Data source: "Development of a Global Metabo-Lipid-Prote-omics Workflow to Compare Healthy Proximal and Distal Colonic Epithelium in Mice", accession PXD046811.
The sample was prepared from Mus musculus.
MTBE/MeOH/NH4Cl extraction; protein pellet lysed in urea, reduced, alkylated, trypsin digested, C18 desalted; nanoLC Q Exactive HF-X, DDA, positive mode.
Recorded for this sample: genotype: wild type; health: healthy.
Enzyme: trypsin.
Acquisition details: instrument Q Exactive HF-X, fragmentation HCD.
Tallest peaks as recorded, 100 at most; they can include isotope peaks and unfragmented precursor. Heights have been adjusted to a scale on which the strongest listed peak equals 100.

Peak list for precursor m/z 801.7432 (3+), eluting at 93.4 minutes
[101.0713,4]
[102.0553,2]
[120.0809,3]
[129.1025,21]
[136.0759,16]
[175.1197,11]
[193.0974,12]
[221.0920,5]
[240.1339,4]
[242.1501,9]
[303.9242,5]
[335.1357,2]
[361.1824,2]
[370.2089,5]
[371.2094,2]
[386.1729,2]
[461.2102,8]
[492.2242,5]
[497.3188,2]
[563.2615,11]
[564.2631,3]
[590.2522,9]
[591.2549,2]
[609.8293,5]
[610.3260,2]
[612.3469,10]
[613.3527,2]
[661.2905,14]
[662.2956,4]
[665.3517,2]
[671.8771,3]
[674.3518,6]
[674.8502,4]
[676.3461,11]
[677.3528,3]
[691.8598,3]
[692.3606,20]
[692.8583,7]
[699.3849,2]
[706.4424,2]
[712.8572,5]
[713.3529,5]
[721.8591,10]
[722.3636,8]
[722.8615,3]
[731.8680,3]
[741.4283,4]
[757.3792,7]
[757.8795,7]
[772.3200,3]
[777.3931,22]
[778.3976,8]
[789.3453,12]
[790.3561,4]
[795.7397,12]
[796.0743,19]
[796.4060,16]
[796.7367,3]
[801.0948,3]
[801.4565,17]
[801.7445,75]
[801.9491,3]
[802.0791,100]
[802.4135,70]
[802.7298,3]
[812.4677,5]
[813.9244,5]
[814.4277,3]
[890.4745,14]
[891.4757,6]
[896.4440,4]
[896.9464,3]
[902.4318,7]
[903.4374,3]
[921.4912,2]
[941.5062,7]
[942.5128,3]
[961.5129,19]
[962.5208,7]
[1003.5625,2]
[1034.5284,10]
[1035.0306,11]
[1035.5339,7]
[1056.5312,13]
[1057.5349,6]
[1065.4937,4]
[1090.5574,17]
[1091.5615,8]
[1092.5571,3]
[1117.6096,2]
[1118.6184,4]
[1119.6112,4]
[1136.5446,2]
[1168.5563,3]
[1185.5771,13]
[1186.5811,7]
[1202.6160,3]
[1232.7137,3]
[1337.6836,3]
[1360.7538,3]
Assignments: [(175.1197, "y1 +R"), (361.1824, "y3 +AD"), (492.2242, "y4 +M"), (563.2615, "y5 +A"), (676.3461, "y6 +L"), (777.3931, "y7 +T"), (890.4745, "y8 +L"), (961.5129, "y9 +A"), (1090.5574, "y10 +E"), (609.8293, "y11^2+ +K"), (674.3518, "y12^2+ +E"), (731.8680, "y13^2+ +D"), (896.4440, "y16^2+ +SLE"), (497.3188, "b4"), (612.3469, "b5 +D"), (699.3849, "b6 +S"), (812.4677, "b7 +L"), (941.5062, "b8 +E"), (1056.5312, "b9 +D"), (1185.5771, "b10 +E"), (721.8591, "b12^2+ +KE"), (757.3792, "b13^2+ +A"), (813.9244, "b14^2+ +L"), (665.3517, "y12-H2O^2+"), (1168.5563, "b10-NH3"), (712.8572, "b12-H2O^2+"), (101.0713, "a1"), (795.7397, "precursor-H2O^3+"), (796.0743, "precursor-NH3^3+"), (801.7445, "precursor^3+"), (102.0553, "immonium E"), (564.2631, "y5 isotope"), (610.3260, "y11^2+ isotope"), (613.3527, "b5 isotope"), (674.8502, "y12^2+ isotope"), (677.3528, "y6 isotope"), (713.3529, "b12-H2O^2+ isotope"), (722.3636, "b12^2+ isotope"), (722.8615, "b12^2+ 2nd isotope"), (757.8795, "b13^2+ isotope"), (778.3976, "y7 isotope"), (796.4060, "precursor-NH3^3+ isotope"), (796.7367, "precursor-NH3^3+ 2nd isotope"), (802.0791, "precursor^3+ isotope"), (802.4135, "precursor^3+ 2nd isotope"), (814.4277, "b14^2+ isotope"), (891.4757, "y8 isotope"), (896.9464, "y16^2+ isotope"), (942.5128, "b8 isotope"), (962.5208, "y9 isotope"), (1057.5349, "b9 isotope"), (1091.5615, "y10 isotope"), (1092.5571, "y10 2nd isotope"), (1186.5811, "b10 isotope")]
Putative peptide: QRVIDSLEDEKEALTLAMADR
Reliability: 99%
Also possible: -
Calculated monoisotopic mass: 2402.2111 Da | Bonds covered: 16 of 20 | Protein: Synemin (Synm, Q70IV5) | Species: Mus musculus | Precursor neutral mass: 2402.208 Da
Looks chimeric with: GYNPGLLVHSDLAYLQAEGGGDR, charge 3, m/z 801.40; its peaks: b2 221.0920, b3 335.1357, y5 461.2102, y6 590.2522, y7 661.2905, y8 789.3453, y9 902.4318, y10 1065.4937, b13 1337.6836